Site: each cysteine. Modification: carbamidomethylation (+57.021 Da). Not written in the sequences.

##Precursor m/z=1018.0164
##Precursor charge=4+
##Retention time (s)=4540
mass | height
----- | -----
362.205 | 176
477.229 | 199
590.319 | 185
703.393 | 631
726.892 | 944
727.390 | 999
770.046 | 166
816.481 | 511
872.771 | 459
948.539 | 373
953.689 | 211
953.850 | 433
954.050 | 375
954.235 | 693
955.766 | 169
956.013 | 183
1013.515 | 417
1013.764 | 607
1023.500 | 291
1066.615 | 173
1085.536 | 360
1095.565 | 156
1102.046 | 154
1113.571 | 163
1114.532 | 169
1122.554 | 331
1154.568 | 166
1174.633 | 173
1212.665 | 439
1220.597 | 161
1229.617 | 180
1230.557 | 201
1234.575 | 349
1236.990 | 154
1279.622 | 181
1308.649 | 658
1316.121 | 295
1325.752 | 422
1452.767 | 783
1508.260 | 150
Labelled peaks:
362.205: y3
477.229: y4
590.319: y5
703.393: y6
816.481: y7
1066.615: y9
1452.767: y13
726.892: y13^2
1085.536: y20^2
1113.571: b10
1212.665: b11
1325.752: b12
1308.649: b23^2
872.771: b23^3
1122.554: b30^3
1095.565: b10-H2O
1013.515: parent-NH3^4
727.390: y13^2+i
1013.764: parent-NH3^4+i
First choice: VRVINSVEESVLLYCHSSEGNKDPSSDLHLLLDQSK as its M+1 isotope [high, 90%]
Modifications: only the fixed ones; Calculated mass: 4067.0270 Da; Cleavages seen: 11 of 35; Neutral mass: 4068.036 Da (M+1 peak); Order not shown by the fragments: V1-S10, L13-H16, S17-D23, P24-D27, L28-H29, Q34-K36

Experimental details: The sample analysed here came from Homo sapiens. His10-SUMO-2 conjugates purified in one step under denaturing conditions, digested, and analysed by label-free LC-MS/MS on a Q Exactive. The sample: strain: U2OS; treatment: hydroxyurea; time: 24 h; extract: His10-SUMO-2 conjugate purification (denaturing). Enzyme: trypsin. The data were collected using HCD fragmentation.